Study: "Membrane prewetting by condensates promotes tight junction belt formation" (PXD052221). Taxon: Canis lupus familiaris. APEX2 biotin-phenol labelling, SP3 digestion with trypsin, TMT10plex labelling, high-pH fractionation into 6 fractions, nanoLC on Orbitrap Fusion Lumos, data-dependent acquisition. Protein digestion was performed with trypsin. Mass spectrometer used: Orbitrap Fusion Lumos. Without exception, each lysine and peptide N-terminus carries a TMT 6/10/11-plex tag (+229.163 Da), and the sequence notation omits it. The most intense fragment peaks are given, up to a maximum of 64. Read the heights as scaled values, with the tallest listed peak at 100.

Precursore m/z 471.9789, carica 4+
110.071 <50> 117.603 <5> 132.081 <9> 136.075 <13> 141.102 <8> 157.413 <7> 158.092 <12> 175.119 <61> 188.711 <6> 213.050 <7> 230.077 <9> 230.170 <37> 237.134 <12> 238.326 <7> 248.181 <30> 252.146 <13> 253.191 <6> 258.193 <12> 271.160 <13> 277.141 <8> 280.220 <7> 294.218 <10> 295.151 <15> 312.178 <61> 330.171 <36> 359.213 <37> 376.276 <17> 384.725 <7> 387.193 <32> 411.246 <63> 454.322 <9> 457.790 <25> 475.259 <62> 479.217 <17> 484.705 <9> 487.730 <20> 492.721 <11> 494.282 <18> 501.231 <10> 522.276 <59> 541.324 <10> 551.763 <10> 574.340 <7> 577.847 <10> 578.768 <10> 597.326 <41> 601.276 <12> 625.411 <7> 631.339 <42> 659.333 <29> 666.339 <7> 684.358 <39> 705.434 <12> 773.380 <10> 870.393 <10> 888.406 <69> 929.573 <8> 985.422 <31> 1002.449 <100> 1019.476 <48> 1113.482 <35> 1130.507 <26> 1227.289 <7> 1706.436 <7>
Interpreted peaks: 175.119 (y1 +R), 312.178 (y2 +H), 411.246 (y3 +V), 597.326 (y4 +W), 684.358 (y5 +S), 359.213 (b1 +E), 522.276 (b2 +Y), 659.333 (b3 +H), 330.171 (b3^2), 773.380 (b4 +N), 387.193 (b4^2), 888.406 (b5 +D), 1002.449 (b6 +N), 1130.507 (b7 +Q), 601.276 (b8^2 +A), 158.092 (y1-17), 870.393 (b5-18), 985.422 (b6-17), 492.721 (b6-18^2), 1113.482 (b7-17), 494.282 (a2), 631.339 (a3), 230.077 (internal ND), 237.134 (internal VH), 110.071 (H immonium), 136.075 (Y immonium), 230.170 (intact tag)
Proposed peptide: EYHNDNQASWVHR - confident, 99%
Mods: only the fixed ones; Chemical formula: C79[13C]4H118N25[15N]O25; Precursor mass error: -0.1 ppm; Intensity explained: 66%; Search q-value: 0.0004; Protein match: Phospholipase A2 (PLA2G4A, A0A8C0LRN9); Measured neutral mass: 1883.886 Da; Order not fixed by the main ion series: none